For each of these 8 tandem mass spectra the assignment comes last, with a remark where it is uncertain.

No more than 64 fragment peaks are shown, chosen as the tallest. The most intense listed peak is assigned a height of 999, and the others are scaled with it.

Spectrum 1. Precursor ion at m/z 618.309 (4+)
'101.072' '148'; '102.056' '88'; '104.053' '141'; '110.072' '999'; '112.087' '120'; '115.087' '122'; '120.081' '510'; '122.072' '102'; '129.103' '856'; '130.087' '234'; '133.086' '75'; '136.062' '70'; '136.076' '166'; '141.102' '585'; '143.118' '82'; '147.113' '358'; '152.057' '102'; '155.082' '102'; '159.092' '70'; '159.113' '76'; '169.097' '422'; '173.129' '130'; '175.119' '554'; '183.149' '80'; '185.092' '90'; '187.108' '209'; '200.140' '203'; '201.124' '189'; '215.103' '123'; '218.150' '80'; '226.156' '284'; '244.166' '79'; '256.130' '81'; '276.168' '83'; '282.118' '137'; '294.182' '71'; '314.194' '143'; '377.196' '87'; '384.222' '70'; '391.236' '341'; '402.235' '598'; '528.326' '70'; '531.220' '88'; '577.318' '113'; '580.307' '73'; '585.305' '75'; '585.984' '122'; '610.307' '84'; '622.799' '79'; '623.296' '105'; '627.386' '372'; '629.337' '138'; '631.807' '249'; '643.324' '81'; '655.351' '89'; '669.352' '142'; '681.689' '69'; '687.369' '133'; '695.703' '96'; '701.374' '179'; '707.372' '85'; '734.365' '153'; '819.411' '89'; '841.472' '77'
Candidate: SGHT(ph)QWQRPTTPAVDVPKPSAK with an M+2 precursor
Confidence in the match: 45%
Close rivals: SGHTQWQRPTT(ph)PAVDVPKPSAK with an M+2 precursor, probability 30%; SGHTQWQRPT(ph)TPAVDVPKPSAK with an M+2 precursor, probability 10%; S(ph)GHTQWQRPTTPAVDVPKPSAK with an M+2 precursor, probability 5%
Interpreted peaks (first sequence): y1 +K (147.113), y2 +A (218.150), y4 +PS (402.235), y6 +PK (627.386), y6++ (314.194), y8 +DV (841.472), b3 +SGH (282.118), b8++ (531.220), y1-H2O (129.103), y1-NH3 (130.087), y2-H2O (200.140), y2-NH3 (201.124), y4-H2O (384.222), b11-H3PO4++ (631.807), int PSA (256.130), imm(Q) (101.072), imm(H) (110.072), imm(R-NH3) (112.087), imm(W) (159.092)

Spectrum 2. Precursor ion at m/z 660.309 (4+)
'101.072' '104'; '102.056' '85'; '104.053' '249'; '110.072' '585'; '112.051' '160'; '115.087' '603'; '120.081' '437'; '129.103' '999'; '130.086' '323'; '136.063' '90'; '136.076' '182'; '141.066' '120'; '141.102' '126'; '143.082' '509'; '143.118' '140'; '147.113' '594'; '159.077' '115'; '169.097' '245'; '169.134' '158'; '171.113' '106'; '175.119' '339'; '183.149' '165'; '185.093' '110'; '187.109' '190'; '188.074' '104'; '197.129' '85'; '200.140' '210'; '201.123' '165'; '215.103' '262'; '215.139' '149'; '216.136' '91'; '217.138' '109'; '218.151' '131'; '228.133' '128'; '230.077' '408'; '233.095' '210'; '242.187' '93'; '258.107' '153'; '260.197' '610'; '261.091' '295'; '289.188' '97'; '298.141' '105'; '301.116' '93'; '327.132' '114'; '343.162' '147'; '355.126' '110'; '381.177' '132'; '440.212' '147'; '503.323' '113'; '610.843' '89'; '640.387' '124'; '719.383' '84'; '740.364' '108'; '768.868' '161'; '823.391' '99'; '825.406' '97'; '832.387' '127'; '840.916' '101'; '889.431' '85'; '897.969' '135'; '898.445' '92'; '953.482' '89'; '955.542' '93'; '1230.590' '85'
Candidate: AADNLMELNT(ph)PRTSGEHSKEDIK with an M+2 precursor
Confidence in the match: 75%
Close rivals: AADNLMELNTPRTS(ph)GEHSKEDIK with an M+2 precursor, probability 10%
Interpreted peaks (first sequence): y1 +K (147.113), y2 +I (260.197), y6 (719.383), y11 (1230.590), b2 +AA (143.082), b3 +D (258.107), y1-H2O (129.103), y1-NH3 (130.086), y2-H2O (242.187), y15-H3PO4++ (840.916), b4-NH3 (355.126), a2 (115.087), int ADN (301.116), int DNL (343.162), imm(E) (102.056), imm(M) (104.053), imm(H) (110.072)

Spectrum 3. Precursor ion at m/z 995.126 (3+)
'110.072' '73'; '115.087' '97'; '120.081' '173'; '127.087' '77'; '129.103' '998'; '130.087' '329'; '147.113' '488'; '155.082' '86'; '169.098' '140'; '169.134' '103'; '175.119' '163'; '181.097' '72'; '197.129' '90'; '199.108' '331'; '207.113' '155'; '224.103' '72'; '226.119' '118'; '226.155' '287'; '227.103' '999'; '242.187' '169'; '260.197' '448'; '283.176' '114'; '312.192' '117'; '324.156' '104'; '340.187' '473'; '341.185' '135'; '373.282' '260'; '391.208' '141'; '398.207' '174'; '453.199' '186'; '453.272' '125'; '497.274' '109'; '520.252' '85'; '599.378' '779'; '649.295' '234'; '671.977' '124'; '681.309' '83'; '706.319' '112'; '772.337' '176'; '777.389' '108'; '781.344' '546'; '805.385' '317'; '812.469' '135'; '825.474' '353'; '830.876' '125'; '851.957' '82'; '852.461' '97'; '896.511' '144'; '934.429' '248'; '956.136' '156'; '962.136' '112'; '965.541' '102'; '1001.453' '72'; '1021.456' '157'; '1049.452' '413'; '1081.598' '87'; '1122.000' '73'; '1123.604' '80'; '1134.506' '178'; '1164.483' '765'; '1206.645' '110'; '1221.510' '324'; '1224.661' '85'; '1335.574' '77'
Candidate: SFREEGVEDDGPKDVTGTS(ph)APEPEILK with an M+1 precursor
Confidence in the match: 75%
Close rivals: SFREEGVEDDGPKDVTGT(ph)SAPEPEILK with an M+1 precursor, probability 15%; SFREEGVEDDGPKDVT(ph)GTSAPEPEILK with an M+1 precursor, probability 5%
Interpreted peaks (first sequence): y1 +K (147.113), y2 +L (260.197), y3 +I (373.282), y5 +PE (599.378), y7 +PE (825.474), y8 +A (896.511), b3 +SFR (391.208), b4 +E (520.252), b5 +E (649.295), b6 +G (706.319), b7 +V (805.385), b8 +E (934.429), b9 +D (1049.452), b10 +D (1164.483), b11 +G (1221.510), b14++ +PKD (781.344), b15++ +V (830.876), y1-H2O (129.103), y1-NH3 (130.087), y2-H2O (242.187), y9-H3PO4 (965.541), y11-H3PO4 (1123.604), y12-H3PO4 (1224.661), b14-H2O++ (772.337), a2 (207.113), a7 (777.389), a9 (1021.456), precursor-H3PO4+++ (962.136), int GP-CO (127.087), int GP (155.082), int AP (169.098), int PE-CO (199.108), int PK (226.155), int PE (227.103), int GPK (283.176), int PEP (324.156), int PEI (340.187), int PKD (341.185), int DGPK (398.207), int PEPE (453.199), int PEIL (453.272), imm(F) (120.081)

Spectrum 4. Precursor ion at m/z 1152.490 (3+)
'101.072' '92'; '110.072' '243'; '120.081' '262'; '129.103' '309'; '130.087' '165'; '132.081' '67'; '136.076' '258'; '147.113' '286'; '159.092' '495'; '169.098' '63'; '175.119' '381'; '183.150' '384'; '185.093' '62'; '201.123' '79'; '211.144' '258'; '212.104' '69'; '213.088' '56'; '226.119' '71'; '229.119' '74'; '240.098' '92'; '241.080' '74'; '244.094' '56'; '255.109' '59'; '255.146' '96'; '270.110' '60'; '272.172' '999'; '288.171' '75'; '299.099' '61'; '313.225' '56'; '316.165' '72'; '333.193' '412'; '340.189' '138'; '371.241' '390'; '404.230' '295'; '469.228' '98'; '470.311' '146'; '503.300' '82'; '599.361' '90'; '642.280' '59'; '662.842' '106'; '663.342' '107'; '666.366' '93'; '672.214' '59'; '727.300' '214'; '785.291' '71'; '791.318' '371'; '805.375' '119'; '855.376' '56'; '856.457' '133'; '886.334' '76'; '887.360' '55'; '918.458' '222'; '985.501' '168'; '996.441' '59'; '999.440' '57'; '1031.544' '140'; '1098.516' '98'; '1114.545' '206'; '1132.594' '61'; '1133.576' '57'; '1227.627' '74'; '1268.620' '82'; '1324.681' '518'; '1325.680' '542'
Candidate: DRTGM(ox)MT(ph)PGDFASLQESHEGLSTEDYVAWK with an M+1 precursor
Confidence in the match: 45%
Close rivals: DRTGMM(ox)T(ph)PGDFASLQESHEGLSTEDYVAWK with an M+1 precursor, probability 40%
Interpreted peaks (first sequence): y1 +K (147.113), y2 +W (333.193), y3 +A (404.230), y4 +V (503.300), y5 +Y (666.366), y9 (1098.516), y11 +GL (1268.620), y1-H2O (129.103), y1-NH3 (130.087), y2-NH3 (316.165), b2-NH3 (255.109), b7-H3PO4 (791.318), int PGD (270.110), imm(Q) (101.072), imm(H) (110.072), imm(F) (120.081), imm(Y) (136.076), imm(W) (159.092)

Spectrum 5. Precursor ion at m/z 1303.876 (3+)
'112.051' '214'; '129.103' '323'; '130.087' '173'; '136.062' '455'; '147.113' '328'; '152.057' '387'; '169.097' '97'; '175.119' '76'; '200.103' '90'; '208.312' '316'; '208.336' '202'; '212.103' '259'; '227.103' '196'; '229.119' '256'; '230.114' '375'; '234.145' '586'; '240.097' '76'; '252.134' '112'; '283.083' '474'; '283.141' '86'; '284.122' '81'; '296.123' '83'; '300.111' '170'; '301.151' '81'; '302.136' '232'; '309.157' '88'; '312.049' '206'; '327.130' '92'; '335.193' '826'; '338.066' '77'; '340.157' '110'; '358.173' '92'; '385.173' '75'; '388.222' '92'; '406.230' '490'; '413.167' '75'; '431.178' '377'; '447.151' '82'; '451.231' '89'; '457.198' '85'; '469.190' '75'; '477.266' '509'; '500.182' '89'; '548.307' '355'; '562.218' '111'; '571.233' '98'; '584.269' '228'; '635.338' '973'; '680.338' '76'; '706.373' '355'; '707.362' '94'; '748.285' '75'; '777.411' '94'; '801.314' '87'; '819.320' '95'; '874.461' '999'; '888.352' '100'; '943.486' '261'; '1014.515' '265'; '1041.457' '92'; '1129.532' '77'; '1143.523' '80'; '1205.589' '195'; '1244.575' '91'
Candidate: SDVEMADASAAQT(ph)PAPESAAQTQQTDDAS(ph)PAASAAATSK with an M+1 precursor
Confidence in the match: 70%
Close rivals: SDVEMADAS(ph)AAQTPAPESAAQTQQTDDAS(ph)PAASAAATSK with an M+1 precursor, probability 20%
Interpreted peaks (first sequence): y1 +K (147.113), y2 +S (234.145), y3 +T (335.193), y4 +A (406.230), y5 +A (477.266), y6 +A (548.307), y7 +S (635.338), y8 +A (706.373), y9 +A (777.411), y10 +P (874.461), y11 +S(ph) (1041.457), b3 +SDV (302.136), b4 +E (431.178), b5 +M (562.218), b7 +AD (748.285), b8 +A (819.320), y1-H2O (129.103), y1-NH3 (130.087), y4-H2O (388.222), y11-H3PO4 (943.486), y12-H3PO4 (1014.515), y14-H3PO4 (1244.575), y24-H3PO4++ (1143.523), b3-H2O (284.122), b4-H2O (413.167), b8-H2O (801.314), int PA (169.097), int AQ (200.103), int QT-H2O (212.103), int PE (227.103), int VE (229.119), int QT (230.114), int AQT-H2O (283.141), int AQT (301.151), int QTQ (358.173), int APES (385.173), int PESAAQ (584.269)

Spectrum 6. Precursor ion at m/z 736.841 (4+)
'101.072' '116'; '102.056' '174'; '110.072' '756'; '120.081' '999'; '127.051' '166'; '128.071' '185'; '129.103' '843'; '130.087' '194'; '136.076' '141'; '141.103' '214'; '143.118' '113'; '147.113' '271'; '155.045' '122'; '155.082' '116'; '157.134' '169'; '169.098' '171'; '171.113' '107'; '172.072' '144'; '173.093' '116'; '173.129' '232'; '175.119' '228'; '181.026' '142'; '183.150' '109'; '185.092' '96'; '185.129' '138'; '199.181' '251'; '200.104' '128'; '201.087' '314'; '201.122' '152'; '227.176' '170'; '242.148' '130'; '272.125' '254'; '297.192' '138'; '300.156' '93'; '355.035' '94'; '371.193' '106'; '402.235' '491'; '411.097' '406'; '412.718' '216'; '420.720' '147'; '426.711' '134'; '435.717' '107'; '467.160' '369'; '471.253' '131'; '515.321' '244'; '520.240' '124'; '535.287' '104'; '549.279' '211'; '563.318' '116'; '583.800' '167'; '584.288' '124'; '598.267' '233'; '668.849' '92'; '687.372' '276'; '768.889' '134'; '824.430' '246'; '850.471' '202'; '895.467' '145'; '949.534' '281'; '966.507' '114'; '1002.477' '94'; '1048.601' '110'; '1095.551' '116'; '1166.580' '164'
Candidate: S(ph)VKEHHS(ph)TVGAIAEAVAEAAHGDLPGTK with an M+2 precursor
Confidence in the match: 50%
Close rivals: S(ph)VKEHHST(ph)VGAIAEAVAEAAHGDLPGTK with an M+2 precursor, probability 45%
Interpreted peaks (first sequence): y1 +K (147.113), y4 +PGT (402.235), y5 +L (515.321), y7 +GD (687.372), y8 +H (824.430), y8++ (412.718), y9 +A (895.467), y10 +A (966.507), y11 +E (1095.551), y12 +A (1166.580), y12++ (583.800), y14++ +AV (668.849), y16++ +AE (768.889), y1-H2O (129.103), y1-NH3 (130.087), b2-H3PO4 (169.098), b3-H3PO4 (297.192), b11-H3PO4++ (598.267), int AEA (272.125), int EAV (300.156), int AEAV (371.193), imm(E) (102.056), imm(H) (110.072)

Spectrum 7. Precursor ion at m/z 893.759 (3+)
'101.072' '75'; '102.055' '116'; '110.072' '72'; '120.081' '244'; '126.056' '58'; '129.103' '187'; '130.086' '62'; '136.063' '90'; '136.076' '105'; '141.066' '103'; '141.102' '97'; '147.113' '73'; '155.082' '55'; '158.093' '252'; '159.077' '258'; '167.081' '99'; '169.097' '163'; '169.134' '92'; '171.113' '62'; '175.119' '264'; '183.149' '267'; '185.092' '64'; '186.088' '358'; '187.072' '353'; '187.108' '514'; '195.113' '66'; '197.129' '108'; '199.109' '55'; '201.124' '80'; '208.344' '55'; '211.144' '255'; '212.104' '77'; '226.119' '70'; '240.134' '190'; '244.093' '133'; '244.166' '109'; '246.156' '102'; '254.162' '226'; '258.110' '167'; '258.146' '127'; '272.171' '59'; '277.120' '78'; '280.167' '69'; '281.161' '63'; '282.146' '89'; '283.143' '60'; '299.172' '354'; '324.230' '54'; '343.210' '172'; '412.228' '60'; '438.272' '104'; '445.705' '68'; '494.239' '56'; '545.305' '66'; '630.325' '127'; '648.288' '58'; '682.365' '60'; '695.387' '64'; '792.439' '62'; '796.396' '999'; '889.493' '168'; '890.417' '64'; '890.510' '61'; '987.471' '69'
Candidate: NAIPIINPATGITM(ox)TS(ph)PPPSVS(ph)PAR with an M+1 precursor
Confidence in the match: 60%
Close rivals: NAIPIINPATGITM(ox)T(ph)SPPPSVS(ph)PAR with an M+1 precursor, probability 15%; NAIPIINPATGIT(ph)M(ox)TSPPPSVS(ph)PAR with an M+1 precursor, probability 5%
Interpreted peaks (first sequence): y1 +R (175.119), y2 +A (246.156), y3 +P (343.210), y8 (890.417), y9 +P (987.471), y9++ (494.239), b2 +NA (186.088), b3 +I (299.172), y4-H3PO4 (412.228), y7-H3PO4 (695.387), y8-H3PO4 (792.439), y9-H3PO4 (889.493), b3-H2O (281.161), b3-NH3 (282.146), a2 (158.093), int NPA (283.143), int IPI (324.230), int PIIN (438.272)

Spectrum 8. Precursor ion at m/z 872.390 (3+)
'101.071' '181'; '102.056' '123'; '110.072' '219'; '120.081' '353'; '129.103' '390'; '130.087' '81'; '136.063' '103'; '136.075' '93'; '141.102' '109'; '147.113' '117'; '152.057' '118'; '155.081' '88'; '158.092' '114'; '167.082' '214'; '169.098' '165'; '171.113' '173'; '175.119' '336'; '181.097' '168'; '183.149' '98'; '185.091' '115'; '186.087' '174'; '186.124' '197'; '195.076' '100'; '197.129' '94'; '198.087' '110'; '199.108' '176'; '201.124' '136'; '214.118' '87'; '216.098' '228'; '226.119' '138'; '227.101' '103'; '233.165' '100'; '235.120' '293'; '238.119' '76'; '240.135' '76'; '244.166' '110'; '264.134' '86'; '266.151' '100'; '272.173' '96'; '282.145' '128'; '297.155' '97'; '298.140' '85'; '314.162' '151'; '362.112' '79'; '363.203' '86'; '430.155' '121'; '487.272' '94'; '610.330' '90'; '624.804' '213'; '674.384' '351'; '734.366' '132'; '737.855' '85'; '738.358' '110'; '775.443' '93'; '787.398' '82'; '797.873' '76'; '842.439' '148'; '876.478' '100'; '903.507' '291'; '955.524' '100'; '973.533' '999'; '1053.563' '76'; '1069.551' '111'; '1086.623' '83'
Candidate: NADEMGDSVSDLS(ph)QLPTTPTISTR
Confidence in the match: 45%
Close rivals: NADEMGDSVS(ph)DLSQLPTTPTISTR, probability 20%; NADEMGDS(ph)VSDLSQLPTTPTISTR, probability 20%
Interpreted peaks (first sequence): y1 +R (175.119), y3 +ST (363.203), y6 +PTI (674.384), y7 +T (775.443), y8 +T (876.478), y9 +P (973.533), y9++ (487.272), y10 +L (1086.623), b2 +NA (186.087), b4 +DE (430.155), y9-H2O (955.524), a2 (158.092), imm(Q) (101.071), imm(E) (102.056)

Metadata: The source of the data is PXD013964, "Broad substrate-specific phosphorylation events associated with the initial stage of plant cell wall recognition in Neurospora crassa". This sample is of Neurospora crassa origin. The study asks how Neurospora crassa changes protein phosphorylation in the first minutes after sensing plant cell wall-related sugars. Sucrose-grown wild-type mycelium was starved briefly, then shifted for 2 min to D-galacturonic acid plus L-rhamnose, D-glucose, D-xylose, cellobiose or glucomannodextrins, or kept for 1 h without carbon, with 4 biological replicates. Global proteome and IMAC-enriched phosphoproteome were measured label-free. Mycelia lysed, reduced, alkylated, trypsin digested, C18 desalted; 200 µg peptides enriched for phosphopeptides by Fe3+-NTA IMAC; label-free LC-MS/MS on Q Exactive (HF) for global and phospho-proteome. Sample details: strain: FGSC 2489; genotype: wild type; medium: Vogel's salts, pre-grown on 2% sucrose; treatment: D-glucose; dose: 2 mM; time: 2 minute; extract: IMAC phosphopeptide enrichment. The proteins were cleaved with trypsin.